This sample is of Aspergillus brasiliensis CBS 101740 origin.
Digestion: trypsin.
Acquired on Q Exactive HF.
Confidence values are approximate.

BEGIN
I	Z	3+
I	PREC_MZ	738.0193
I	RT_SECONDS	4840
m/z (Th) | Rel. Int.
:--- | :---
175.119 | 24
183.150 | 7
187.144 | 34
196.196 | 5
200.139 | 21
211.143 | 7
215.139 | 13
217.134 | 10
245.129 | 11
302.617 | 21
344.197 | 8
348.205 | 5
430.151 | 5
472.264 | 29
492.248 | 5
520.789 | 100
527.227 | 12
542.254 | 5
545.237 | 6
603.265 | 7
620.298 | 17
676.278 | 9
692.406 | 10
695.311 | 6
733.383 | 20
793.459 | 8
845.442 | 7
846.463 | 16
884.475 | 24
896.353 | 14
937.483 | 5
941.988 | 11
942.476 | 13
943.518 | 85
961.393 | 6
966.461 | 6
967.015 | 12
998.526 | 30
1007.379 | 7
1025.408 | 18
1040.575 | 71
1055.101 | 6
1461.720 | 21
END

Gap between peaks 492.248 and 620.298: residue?
Observed 128.050, residue mass 128.059, matched to glutamine (Q).

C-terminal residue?
R, that is, arginine.

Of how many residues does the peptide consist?
It has 19 residues.

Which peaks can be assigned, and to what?
y1 = 175.12; int PL-CO = 183.15; int PL = 211.14; int FP-CO = 217.13; int FP = 245.13; y8(2+) = 472.26; y4 = 492.25; y9(2+) = 520.79; b5-H2O = 527.23; b5 = 545.24; y5-NH3 = 603.27; y5 = 620.30; b6 = 676.28; y6 = 733.38; y7 = 846.46; b8 = 896.35; y8 = 943.52; b9-H2O = 1007.38; b9 = 1025.41; y9 = 1040.58; y12-H2O = 1461.72

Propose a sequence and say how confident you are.
NPM(+15.99)SVMGYEFPPLLQTTDR
Assignment confidence: very high